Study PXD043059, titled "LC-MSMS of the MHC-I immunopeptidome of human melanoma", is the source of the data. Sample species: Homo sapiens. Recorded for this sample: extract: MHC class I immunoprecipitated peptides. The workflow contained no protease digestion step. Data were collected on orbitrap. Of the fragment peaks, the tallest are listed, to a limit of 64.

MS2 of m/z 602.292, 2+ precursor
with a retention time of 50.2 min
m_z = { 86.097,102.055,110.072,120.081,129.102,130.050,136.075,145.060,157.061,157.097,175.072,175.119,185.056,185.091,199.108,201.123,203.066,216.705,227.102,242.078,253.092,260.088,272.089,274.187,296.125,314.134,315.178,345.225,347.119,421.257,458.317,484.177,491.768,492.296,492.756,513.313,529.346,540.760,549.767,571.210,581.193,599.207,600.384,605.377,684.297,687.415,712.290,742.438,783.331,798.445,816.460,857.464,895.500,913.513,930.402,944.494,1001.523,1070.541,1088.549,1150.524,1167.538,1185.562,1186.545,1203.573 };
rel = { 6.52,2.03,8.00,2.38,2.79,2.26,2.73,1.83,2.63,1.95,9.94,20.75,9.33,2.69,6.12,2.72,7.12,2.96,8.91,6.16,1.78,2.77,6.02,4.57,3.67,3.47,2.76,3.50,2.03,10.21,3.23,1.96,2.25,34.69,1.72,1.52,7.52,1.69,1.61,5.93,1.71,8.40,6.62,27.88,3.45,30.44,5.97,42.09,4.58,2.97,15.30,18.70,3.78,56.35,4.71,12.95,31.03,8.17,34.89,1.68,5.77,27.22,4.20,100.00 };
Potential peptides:
  DSGSDHLAFVR | 0.99
Intensity explained: 65%; From protein: ATP-dependent RNA helicase DHX30 (DHX30, Q7L2E3); Position in protein: 931-941; Protein's organism: Homo sapiens; Neutral mass: 1202.569 Da
Peak identities: 86.097: L/I immonium | 110.072: H immonium | 120.081: F immonium | 145.060: SG internal | 175.072: a2 | 175.119: y1 | 185.056: b2-H2O | 203.066: b2 | 242.078: b3-H2O | 253.092: DH internal | 260.088: b3 | 274.187: y2 | 347.119: b4 | 421.257: y3 | 492.296: y4 | 571.210: a6 | 581.193: b6-H2O | 599.207: b6 | 605.377: y5 | 684.297: a7 | 712.290: b7 | 742.438: y6 | 783.331: b8 | 857.464: y7 | 930.402: b9 | 944.494: y8 | 1001.523: y9 | 1070.541: y10-H2O | 1088.549: y10 | 1203.573: parent